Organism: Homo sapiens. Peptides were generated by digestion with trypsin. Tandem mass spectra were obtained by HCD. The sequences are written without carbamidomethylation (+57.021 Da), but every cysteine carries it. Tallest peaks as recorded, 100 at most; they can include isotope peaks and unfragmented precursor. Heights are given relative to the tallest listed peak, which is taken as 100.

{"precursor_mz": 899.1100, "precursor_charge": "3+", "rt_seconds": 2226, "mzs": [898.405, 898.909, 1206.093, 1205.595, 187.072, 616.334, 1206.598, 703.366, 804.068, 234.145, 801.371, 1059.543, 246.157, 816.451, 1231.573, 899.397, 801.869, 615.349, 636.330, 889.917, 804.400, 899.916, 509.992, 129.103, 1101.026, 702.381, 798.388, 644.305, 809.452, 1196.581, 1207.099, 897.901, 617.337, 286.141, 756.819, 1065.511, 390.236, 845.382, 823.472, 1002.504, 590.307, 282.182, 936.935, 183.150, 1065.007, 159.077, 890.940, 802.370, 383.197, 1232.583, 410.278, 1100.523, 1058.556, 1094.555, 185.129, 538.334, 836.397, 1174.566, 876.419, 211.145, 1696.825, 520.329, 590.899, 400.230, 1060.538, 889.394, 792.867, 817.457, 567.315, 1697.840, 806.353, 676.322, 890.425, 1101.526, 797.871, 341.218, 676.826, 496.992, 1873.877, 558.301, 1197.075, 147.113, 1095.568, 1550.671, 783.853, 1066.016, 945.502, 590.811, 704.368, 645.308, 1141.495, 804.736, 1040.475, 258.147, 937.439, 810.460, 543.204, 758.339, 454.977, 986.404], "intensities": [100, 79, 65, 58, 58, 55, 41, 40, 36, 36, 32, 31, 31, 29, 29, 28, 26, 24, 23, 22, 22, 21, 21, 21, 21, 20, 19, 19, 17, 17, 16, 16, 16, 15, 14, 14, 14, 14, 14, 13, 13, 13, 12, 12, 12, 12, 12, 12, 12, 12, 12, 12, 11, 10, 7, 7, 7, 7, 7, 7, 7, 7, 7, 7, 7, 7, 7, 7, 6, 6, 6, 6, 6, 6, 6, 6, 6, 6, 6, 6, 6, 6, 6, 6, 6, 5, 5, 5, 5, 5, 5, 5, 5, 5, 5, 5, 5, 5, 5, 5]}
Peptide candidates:
  GEVPLAKQPSSPSGEGDGGELSPQ(deam)GVSK: very strong
Molecular formula: C113H183N31O45; Theoretical neutral mass: 2694.2984 Da; Mass error: +3.6 ppm; Matched intensity: 58%; Bonds covered: 18 of 27; From protein: Raftlin (RFTN1, Q14699); Residues: 229-256; Taxon: Homo sapiens; Neutral mass: 2694.308 Da; Order not shown by the fragments: G1-E2, K7-Q8, P9-S11, P12-E15, P23-Q24, G25-V26
Assigned peaks: [(129.103, "y1-H2O"), (147.113, "y1"), (159.077, "a2"), (183.150, "int. PL-CO"), (185.129, "int. LA"), (187.072, "b2"), (211.145, "int. PL"), (234.145, "y2"), (258.147, "a3"), (282.182, "int. PLA"), (286.141, "b3"), (383.197, "b4"), (390.236, "y4"), (410.278, "int. PLAK"), (538.334, "int. PLAKQ"), (543.204, "int. PSGEGD"), (567.315, "b6"), (616.334, "y6"), (617.337, "y6 13C"), (703.366, "y7"), (704.368, "y7 13C"), (792.867, "y17-NH3^2"), (801.371, "y17^2"), (801.869, "y17^2 13C"), (802.370, "y17^2 13C2"), (804.068, "y25^3"), (804.400, "y25^3 13C"), (804.736, "y25^3 13C2"), (816.451, "y8"), (817.457, "y8 13C"), (823.472, "b8"), (936.935, "y20^2"), (937.439, "y20^2 13C"), (945.502, "y9"), (1002.504, "y10"), (1059.543, "y11"), (1060.538, "y11 13C"), (1065.007, "y22^2"), (1065.511, "y22^2 13C"), (1066.016, "y22^2 13C2"), (1100.523, "y23^2"), (1101.026, "y23^2 13C"), (1101.526, "y23^2 13C2"), (1174.566, "y12"), (1196.581, "y25-H2O^2"), (1197.075, "y25-H2O^2 13C"), (1205.595, "y25^2"), (1206.093, "y25^2 13C"), (1206.598, "y25^2 13C2"), (1207.099, "y25^2 13C3"), (1231.573, "y13"), (1232.583, "y13 13C")]